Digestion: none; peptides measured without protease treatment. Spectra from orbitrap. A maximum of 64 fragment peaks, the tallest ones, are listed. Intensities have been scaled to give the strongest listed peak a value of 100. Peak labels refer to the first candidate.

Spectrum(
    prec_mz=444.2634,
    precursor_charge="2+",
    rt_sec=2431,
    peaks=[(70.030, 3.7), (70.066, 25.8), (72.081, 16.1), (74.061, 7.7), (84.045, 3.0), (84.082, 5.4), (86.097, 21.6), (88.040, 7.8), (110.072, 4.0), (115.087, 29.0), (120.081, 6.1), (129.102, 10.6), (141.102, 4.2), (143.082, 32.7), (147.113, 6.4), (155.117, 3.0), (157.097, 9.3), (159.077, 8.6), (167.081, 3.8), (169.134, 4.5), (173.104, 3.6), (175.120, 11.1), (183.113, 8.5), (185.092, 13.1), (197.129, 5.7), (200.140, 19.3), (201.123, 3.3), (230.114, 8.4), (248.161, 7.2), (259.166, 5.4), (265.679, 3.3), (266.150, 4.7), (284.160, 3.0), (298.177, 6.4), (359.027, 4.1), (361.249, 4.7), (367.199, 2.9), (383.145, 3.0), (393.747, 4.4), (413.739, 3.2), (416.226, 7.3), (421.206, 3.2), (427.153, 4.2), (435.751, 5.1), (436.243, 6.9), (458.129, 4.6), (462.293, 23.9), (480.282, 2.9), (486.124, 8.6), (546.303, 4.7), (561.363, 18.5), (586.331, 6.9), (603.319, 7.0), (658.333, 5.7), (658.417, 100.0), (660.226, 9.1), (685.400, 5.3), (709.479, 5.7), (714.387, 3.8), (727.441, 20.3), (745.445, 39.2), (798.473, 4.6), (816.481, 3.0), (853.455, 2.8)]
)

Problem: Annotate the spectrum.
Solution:
- 147.113: y1
- 248.161: y2
- 361.249: y3
- 462.293: y4
- 561.363: y5
- 658.417: y6
- 745.445: y7
- 816.481: y8
- 143.082: b2
- 230.114: b3
- 129.102: y1-H2O
- 727.441: y7-H2O
- 798.473: y8-H2O
- 115.087: a2
- 435.751: parent-NH3^2+
- 157.097: internal SP-CO
- 159.077: internal AS
- 167.081: internal SP-H2O
- 169.134: internal PV-CO
- 183.113: internal VT-H2O
- 185.092: internal SP
- 197.129: internal PV
- 201.123: internal VT
- 266.150: internal SPV-H2O
- 284.160: internal SPV
- 298.177: internal PVT
- 70.066: immonium P
- 72.081: immonium V
- 74.061: immonium T
- 84.082: immonium K-NH3
- 86.097: immonium L/I

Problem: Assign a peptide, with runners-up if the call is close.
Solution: AASPVTLTK, 0.99

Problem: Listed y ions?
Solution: y1, y2, y3, y4, y5, y6, y7 and y8.